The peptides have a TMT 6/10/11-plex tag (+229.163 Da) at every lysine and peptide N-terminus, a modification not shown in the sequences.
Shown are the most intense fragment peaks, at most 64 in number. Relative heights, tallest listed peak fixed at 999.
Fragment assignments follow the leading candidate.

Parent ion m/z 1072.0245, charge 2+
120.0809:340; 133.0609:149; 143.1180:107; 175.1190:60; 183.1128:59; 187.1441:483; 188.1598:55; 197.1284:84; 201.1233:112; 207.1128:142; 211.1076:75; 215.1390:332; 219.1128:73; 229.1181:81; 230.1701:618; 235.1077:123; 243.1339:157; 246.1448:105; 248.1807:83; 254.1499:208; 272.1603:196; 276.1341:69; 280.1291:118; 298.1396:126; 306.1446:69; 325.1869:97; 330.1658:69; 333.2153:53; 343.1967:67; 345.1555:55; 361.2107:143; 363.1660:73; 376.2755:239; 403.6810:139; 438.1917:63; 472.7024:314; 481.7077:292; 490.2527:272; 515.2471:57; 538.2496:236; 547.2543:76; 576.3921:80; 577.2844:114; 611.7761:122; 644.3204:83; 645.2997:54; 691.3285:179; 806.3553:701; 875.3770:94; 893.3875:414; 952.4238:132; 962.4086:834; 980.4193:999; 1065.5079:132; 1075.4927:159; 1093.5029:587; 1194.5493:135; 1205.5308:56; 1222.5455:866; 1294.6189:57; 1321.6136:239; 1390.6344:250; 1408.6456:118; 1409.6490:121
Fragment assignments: 133.0609 = y1 +N, 246.1448 = y2 +L, 361.2107 = b1 +M, 490.2527 = b2 +E, 577.2844 = b3 +S, 691.3285 = b4 +N, 806.3553 = b5 +D, 893.3875 = b6 +S, 980.4193 = b7 +S, 1093.5029 = b8 +L, 1222.5455 = b9 +E, 1321.6136 = b10 +V, 1408.6456 = b11 +S, 229.1181 = y2-NH3, 330.1658 = y3-NH3, 875.3770 = b6-H2O, 962.4086 = b7-H2O, 1075.4927 = b8-H2O, 1390.6344 = b11-H2O, 333.2153 = a1, 952.4238 = a7, 1065.5079 = a8, 1194.5493 = a9, 183.1128 = SL-H2O internal, 187.1441 = IT-CO internal, 197.1284 = IT-H2O internal, 201.1233 = SL internal, 207.1128 = SF-CO internal, 215.1390 = IT internal, 219.1128 = FA internal, 235.1077 = SF internal, 243.1339 = LE internal, 254.1499 = GIT-H2O internal, 272.1603 = GIT internal, 276.1341 = FAG internal, 306.1446 = SFA internal, 343.1967 = AGIT internal, 363.1660 = SFAG internal, 120.0809 = Imm-F, 230.1701 = whole tag, 1409.6490 = b11 isotope
Rank 1: MESNDSSLEVSFAGITLN, 99%
Modifications: only the fixed ones; Formula: C88[13C]4H148N21[15N]O34S; Share of listed intensity explained: 79%; Bonds covered: 13 of 17; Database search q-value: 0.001; Stretches of unproven order: F12-T16

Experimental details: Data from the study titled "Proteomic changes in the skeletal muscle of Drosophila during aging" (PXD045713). The analysed material came from Drosophila melanogaster. Digestion protease: trypsin. MS/MS on Orbitrap Fusion, fragmentation by HCD.